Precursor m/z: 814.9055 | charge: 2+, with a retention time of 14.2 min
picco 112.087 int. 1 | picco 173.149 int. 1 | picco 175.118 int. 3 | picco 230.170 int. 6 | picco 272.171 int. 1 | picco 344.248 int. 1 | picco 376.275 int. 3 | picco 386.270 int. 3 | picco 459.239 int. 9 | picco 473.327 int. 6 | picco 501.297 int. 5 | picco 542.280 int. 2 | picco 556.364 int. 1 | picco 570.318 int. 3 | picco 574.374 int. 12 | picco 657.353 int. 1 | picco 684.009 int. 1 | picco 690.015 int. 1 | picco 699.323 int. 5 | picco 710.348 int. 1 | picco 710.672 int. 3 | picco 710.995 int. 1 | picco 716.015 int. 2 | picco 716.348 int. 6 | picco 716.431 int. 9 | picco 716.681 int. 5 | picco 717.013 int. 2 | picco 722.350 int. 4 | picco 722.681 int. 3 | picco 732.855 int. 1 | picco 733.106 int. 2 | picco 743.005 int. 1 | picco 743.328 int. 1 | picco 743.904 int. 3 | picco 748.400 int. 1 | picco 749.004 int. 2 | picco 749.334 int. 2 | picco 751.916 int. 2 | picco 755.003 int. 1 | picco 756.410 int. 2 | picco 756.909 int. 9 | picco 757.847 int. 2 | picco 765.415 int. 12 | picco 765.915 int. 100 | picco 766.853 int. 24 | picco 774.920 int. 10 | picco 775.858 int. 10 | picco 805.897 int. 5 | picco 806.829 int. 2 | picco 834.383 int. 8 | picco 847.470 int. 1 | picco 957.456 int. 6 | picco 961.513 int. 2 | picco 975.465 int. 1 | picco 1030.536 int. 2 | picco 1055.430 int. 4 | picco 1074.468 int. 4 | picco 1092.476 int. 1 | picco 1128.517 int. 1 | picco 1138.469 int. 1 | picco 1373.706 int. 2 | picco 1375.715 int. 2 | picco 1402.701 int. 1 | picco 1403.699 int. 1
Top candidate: (+229.16)-RDS(+79.97)NASDTPK(+229.16) (98%)
Elemental formula: C58[13C]8H112N17[15N]2O26P | Matched intensity: 49% | Measured neutral mass: 1627.796 Da
Assigned peaks:
- R-NH3 immonium, 112.09
- intact tag, 230.17
- y1, 376.28
- b1, 386.27
- y2, 473.33
- b2, 501.30
- y3-H2O, 556.36
- b3-H3PO4, 570.32
- y3, 574.37
- precursor-H3PO4++, 765.92
- precursor-H2O++, 805.90
- y6, 847.47
- b7-H3PO4, 957.46
- y7, 961.51
- y8-H3PO4, 1030.54
- b7, 1055.43
- y8, 1128.52
- b8-H2O, 1138.47

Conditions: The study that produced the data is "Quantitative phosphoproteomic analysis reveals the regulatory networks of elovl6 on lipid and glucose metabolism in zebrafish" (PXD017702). The specimen is from Danio rerio. The study asks how loss of the fatty acid elongase elovl6 rewires lipid and glucose metabolism in zebrafish liver. Livers of wild-type and elovl6 knockout fish (three fish pooled per sample, three samples per genotype) were analysed by transcriptomics, TMT proteomics and TMT phosphoproteomics. These runs are high-pH fractions of one TMT-labelled, phosphopeptide-enriched pool holding both genotypes. Sample details: material: liver; extract: IMAC phosphopeptide enrichment; tmt mix: wild type and elovl6 knockout livers. The proteins had been digested by trypsin. Recorded with HCD fragmentation (instrument: Q Exactive Plus).